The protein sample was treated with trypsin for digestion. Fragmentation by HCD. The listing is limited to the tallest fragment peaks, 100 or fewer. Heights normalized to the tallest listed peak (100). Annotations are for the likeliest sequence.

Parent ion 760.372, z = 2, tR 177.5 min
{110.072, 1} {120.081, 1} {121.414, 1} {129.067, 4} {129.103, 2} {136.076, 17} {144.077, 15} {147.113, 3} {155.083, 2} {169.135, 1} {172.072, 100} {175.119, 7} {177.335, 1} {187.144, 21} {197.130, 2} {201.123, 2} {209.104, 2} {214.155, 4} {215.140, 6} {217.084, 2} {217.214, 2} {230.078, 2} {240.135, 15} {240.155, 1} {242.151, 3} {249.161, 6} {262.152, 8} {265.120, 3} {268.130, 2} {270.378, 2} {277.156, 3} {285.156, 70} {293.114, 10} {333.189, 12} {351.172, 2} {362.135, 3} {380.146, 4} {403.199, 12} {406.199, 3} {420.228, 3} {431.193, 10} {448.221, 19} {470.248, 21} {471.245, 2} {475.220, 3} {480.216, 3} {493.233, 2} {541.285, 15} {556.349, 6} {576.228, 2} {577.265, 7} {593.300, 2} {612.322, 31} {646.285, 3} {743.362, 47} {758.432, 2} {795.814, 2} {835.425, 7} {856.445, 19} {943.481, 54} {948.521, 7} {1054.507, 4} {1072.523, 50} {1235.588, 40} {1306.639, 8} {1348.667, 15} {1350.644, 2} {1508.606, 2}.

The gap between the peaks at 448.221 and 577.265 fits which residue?
The separation is 129.044, consistent with glutamate (E) at residue mass 129.043.

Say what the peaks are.
175.119	y1 +R
262.152	y2 +S
333.189	y3 +A
470.248	y4 +H
541.285	y5 +A
612.322	y6 +A
743.362	y7 +M
856.445	y8 +L
943.481	y9 +S
1072.523	y10 +E
1235.588	y11 +Y
1348.667	y12 +L
172.072	b1 +(carb)-Q
285.156	b2 +L
448.221	b3 +Y
577.265	b4 +E
1054.507	y10-H2O
268.130	b2-NH3
431.193	b3-NH3
646.285	b5-H2O
144.077	a1
420.228	a3
201.123	internal SL
209.104	internal AH
217.084	internal ES
249.161	internal LY-CO
265.120	internal YE-CO
277.156	internal LY
293.114	internal YE
362.135	internal YES-H2O
380.146	internal YES
403.199	internal SLMA
406.199	internal LYE
493.233	internal LYES
110.072	immonium H
136.076	immonium Y

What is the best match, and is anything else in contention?
(carb)-QLYESLMAAHASR
Est. probability: 99%

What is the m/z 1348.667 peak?
At m/z 1348.667 the ion is y12, which denotes the last 12 residues (LYESLMAAHASR), charge 1+.

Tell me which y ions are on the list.
y1, y2, y3, y4, y5, y6, y7, y8, y9, y10, y11 and y12.